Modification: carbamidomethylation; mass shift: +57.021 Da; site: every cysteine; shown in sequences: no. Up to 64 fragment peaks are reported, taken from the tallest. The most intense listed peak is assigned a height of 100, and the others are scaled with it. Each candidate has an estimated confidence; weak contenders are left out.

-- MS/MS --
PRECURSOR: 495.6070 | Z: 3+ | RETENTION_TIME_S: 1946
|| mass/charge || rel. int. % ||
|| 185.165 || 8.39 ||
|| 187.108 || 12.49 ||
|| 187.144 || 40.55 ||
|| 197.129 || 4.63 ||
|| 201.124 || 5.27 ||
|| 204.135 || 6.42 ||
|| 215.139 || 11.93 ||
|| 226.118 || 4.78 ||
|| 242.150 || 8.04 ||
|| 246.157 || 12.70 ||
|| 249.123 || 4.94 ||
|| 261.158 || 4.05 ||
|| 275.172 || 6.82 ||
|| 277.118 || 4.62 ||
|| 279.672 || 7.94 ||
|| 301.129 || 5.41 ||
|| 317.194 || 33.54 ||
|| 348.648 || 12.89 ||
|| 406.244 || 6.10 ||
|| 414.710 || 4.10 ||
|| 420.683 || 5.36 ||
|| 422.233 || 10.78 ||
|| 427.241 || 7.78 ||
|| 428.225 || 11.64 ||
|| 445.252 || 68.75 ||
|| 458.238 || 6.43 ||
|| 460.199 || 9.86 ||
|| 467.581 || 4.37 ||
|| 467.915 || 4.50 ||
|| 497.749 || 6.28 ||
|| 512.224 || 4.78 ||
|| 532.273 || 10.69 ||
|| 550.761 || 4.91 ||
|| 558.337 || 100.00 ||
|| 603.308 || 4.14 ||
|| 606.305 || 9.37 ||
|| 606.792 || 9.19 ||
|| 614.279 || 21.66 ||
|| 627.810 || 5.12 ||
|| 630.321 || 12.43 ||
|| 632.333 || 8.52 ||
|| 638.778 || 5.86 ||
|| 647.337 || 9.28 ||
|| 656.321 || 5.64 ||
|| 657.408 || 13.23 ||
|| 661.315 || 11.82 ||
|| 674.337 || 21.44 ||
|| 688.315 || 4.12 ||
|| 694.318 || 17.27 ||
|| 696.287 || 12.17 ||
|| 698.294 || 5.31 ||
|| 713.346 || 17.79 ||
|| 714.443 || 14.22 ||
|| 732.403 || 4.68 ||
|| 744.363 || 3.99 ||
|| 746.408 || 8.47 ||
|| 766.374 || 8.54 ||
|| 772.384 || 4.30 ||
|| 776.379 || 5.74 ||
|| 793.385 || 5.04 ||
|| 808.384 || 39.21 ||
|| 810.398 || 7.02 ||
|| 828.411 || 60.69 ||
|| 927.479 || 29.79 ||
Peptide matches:
1. TIKTN[Deamidated]DPGVLQAAR: 98%
Mass error: -0.2 ppm | Bonds covered: 7 of 13 | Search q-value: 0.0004 | From protein: Cystatin-F (CST7, O76096) | Location: 41-54 | Precursor neutral mass: 1483.799 Da | Stretches of unproven order: T1-I2, K3-D6, P7-G8, A13-R14
Peaks accounted for: 246.157 = y2 | 317.194 = y3 | 445.252 = y4 | 558.337 = y5 | 279.672 = y5++ | 657.408 = y6 | 406.244 = y8++ | 215.139 = b2 | 674.337 = b6 | 828.411 = b8 | 414.710 = b8++ | 927.479 = b9 | 427.241 = y4-H2O | 428.225 = y4-NH3 | 197.129 = b2-H2O | 656.321 = b6-H2O | 810.398 = b8-H2O | 647.337 = b13-NH3++ | 187.144 = a2 | 242.150 = int LQ

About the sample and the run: The analysed material came from Homo sapiens. Conditions of this sample: health: colorectal cancer. The protease here was trypsin. Instrument: Q Exactive; fragmentation: HCD.